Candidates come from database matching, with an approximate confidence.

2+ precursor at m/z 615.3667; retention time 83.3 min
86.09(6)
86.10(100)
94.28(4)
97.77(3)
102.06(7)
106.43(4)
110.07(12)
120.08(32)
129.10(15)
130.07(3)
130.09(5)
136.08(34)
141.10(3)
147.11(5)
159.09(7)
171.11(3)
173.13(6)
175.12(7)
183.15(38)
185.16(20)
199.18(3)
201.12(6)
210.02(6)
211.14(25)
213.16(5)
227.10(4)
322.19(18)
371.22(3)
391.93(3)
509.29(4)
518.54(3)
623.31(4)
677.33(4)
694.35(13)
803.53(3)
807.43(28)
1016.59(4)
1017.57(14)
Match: LVPILASVDFR
Certainty: very high
PTMs: none
Theoretical neutral mass: 1228.7180 Da
Bonds covered: 6 of 10
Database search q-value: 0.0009
Precursor neutral mass: 1228.719 Da
Matched peaks:
86.09(6) (?)
86.10(100) (imm L/I)
94.28(4) (?)
97.77(3) (?)
102.06(7) (?)
106.43(4) (?)
110.07(12) (?)
120.08(32) (imm F)
129.10(15) (?)
130.07(3) (?)
130.09(5) (?)
136.08(34) (?)
141.10(3) (?)
147.11(5) (?)
159.09(7) (?)
171.11(3) (?)
173.13(6) (?)
175.12(7) (y1)
183.15(38) (int. PI-CO)
185.16(20) (a2)
199.18(3) (?)
201.12(6) (?)
210.02(6) (?)
211.14(25) (int. PI)
213.16(5) (b2)
227.10(4) (?)
322.19(18) (y2)
371.22(3) (?)
391.93(3) (?)
509.29(4) (y9^2)
518.54(3) (?)
623.31(4) (y5)
677.33(4) (?)
694.35(13) (y6)
803.53(3) (?)
807.43(28) (y7)
1016.59(4) (?)
1017.57(14) (y9)

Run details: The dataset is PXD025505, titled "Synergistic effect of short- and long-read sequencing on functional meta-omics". Conditions of this sample: organism: human gut metagenome; material: feces; clinical group: healthy; extract: protein fraction from sequential DNA/RNA/protein extraction, in-gel tryptic digest. Peptides were generated by digestion with trypsin. Acquisition was done on Q Exactive HF.